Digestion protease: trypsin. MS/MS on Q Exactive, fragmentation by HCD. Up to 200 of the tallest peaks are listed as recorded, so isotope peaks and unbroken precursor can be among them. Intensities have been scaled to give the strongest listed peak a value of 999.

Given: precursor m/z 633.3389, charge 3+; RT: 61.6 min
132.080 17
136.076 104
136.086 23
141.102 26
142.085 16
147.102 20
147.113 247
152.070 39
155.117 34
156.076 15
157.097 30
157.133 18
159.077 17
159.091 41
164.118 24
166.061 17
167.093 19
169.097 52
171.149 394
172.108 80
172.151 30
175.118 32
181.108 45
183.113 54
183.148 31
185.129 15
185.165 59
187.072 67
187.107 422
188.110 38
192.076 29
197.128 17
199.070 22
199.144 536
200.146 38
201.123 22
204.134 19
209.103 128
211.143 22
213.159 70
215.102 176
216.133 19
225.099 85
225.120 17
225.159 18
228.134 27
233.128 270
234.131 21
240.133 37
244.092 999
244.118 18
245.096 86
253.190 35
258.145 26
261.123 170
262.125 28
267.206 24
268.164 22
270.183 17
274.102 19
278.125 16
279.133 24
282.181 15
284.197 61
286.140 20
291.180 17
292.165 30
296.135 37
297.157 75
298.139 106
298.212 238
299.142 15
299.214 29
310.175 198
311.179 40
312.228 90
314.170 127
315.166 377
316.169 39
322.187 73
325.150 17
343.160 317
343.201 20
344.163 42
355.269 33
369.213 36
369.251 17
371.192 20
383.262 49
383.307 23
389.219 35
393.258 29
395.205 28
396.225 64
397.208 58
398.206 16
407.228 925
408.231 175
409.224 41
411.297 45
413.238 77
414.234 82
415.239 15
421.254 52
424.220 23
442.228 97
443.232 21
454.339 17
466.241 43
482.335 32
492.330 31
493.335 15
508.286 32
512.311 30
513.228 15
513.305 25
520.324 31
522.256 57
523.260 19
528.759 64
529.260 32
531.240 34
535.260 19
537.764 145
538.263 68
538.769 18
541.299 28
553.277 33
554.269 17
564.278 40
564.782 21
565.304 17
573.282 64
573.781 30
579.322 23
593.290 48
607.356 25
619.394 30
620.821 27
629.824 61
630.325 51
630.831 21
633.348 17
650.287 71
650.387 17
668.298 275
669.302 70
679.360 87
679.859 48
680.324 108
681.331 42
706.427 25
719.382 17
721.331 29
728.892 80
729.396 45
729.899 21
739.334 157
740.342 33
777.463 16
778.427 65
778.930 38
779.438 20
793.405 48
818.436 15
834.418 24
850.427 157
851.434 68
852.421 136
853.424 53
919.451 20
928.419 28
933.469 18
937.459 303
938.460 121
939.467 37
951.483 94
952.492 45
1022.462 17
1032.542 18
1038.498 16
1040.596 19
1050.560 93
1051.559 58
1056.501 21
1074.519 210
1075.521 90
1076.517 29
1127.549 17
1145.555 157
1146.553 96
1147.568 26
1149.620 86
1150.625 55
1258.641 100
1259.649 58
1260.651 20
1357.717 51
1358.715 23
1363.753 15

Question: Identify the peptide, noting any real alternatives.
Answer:
1. GADVVVVLAHSGLSADPYK (0.99)

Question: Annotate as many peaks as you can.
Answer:
* 147.113 = y1+
* 310.175 = y2+
* 407.228 = y3+
* 522.256 = y4+
* 593.290 = y5+
* 680.324 = y6+
* 793.405 = y7+
* 397.208 = y7++
* 850.427 = y8+
* 937.459 = y9+
* 1074.519 = y10+
* 537.764 = y10++
* 1145.555 = y11+
* 573.282 = y11++
* 1258.641 = y12+
* 629.824 = y12++
* 1357.717 = y13+
* 679.360 = y13++
* 728.892 = y14++
* 778.427 = y15++
* 244.092 = b3+
* 343.160 = b4+
* 442.228 = b5+
* 541.299 = b6+
* 292.165 = y2-H2O+
* 389.219 = y3-H2O+
* 919.451 = y9-H2O+
* 1056.501 = y10-H2O+
* 528.759 = y10-H2O++
* 1127.549 = y11-H2O+
* 564.278 = y11-H2O++
* 620.821 = y12-H2O++
* 325.150 = b4-H2O+
* 424.220 = b5-H2O+
* 315.166 = a4+
* 414.234 = a5+
* 513.305 = a6+
* 157.133 = int LA-CO
* 159.077 = int SA
* 171.149 = int VV-CO
* 181.108 = int AH-CO
* 183.113 = int LS-H2O
* 185.129 = int LA
* 185.165 = int VL-CO
* 187.072 = int AD
* 187.107 = int DV-CO
* 199.144 = int VV
* 201.123 = int LS
* 209.103 = int AH
* 213.159 = int VL
* 215.102 = int DV
* 225.099 = int HS
* 233.128 = int PY-CO
* 240.133 = int SGL-H2O
* 258.145 = int SGL
* 261.123 = int PY
* 274.102 = int SAD
* 278.125 = int AHS-H2O
* 284.197 = int VLA
* 286.140 = int ADV
* 296.135 = int AHS
* 298.212 = int VVV
* 312.228 = int VVL
* 314.170 = int DVV
* 322.187 = int LAH
* 383.262 = int VVLA
* 395.205 = int HSGL
* 411.297 = int VVVL
* 413.238 = int DVVV
* 421.254 = int VLAH
* 136.076 = imm. Y
* 172.151 = int VV-CO M+1
* 188.110 = int DV-CO M+1
* 200.146 = int VV M+1
* 234.131 = int PY-CO M+1
* 245.096 = b3+ M+1
* 262.125 = int PY M+1
* 299.214 = int VVV M+1
* 311.179 = y2+ M+1
* 316.169 = a4+ M+1
* 344.163 = b4+ M+1
* 408.231 = y3+ M+1
* 415.239 = a5+ M+1
* 443.232 = b5+ M+1
* 523.260 = y4+ M+1
* 529.260 = y10-H2O++ M+1
* 538.263 = y10++ M+1
* 538.769 = y10++ M+2
* 564.782 = y11-H2O++ M+1
* 573.781 = y11++ M+1
* 630.325 = y12++ M+1
* 630.831 = y12++ M+2
* 679.859 = y13++ M+1
* 681.331 = y6+ M+1
* 729.396 = y14++ M+1
* 729.899 = y14++ M+2
* 778.930 = y15++ M+1
* 779.438 = y15++ M+2
* 851.434 = y8+ M+1
* 938.460 = y9+ M+1
* 939.467 = y9+ M+2
* 1075.521 = y10+ M+1
* 1076.517 = y10+ M+2
* 1146.553 = y11+ M+1
* 1259.649 = y12+ M+1
* 1260.651 = y12+ M+2
* 1358.715 = y13+ M+1

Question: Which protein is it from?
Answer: 2',3'-cyclic-nucleotide 2'-phosphodiesterase/3'-nucleotidase (cpdB, P08331), residues 216 to 234.

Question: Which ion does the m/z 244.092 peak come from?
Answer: You are looking at b3+ at m/z 244.092, which corresponds to the first 3 residues (GAD), charge 1+.